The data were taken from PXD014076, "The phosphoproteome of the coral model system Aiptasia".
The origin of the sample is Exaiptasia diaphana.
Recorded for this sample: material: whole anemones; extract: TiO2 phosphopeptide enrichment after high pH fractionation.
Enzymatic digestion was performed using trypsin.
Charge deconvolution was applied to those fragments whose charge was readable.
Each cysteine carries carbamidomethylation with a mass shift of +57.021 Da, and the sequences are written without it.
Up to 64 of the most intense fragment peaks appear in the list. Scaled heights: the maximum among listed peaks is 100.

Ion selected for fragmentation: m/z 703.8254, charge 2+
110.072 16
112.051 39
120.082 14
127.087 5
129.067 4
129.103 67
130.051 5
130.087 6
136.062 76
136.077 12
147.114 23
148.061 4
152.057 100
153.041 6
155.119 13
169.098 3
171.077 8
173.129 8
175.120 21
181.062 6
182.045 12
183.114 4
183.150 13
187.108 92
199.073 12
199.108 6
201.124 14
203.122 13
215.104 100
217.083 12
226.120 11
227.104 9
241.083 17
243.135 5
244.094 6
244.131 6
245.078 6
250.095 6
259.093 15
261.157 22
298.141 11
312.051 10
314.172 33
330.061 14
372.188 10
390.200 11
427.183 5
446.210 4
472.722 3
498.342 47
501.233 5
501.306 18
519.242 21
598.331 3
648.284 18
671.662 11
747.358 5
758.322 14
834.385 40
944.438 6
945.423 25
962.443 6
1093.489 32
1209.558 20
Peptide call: DVVMQSVEEENK, probability 0.99
Calculated monoisotopic mass: 1405.6395 Da
Bonds covered: 10 of 11
Measured neutral mass: 1405.636 Da
Peptide ends: one end was not made by the enzyme
Stretches of unproven order: D1-V2
Interpreted peaks:
m/z 129.103: y1-H2O+
m/z 130.087: y1-NH3+
m/z 147.114: y1+
m/z 187.108: a2+
m/z 215.104: b2+
m/z 244.131: y2-NH3+
m/z 261.157: y2+
m/z 314.172: b3+
m/z 372.188: y3-H2O+
m/z 390.200: y3+
m/z 446.210: internal VMQS
m/z 472.722: y8-H2O++
m/z 501.233: y4-H2O+
m/z 519.242: y4+
m/z 648.284: y5+
m/z 747.358: y6+
m/z 834.385: y7+
m/z 944.438: y8-H2O+
m/z 945.423: y8-NH3+
m/z 962.443: y8+
m/z 1093.489: y9+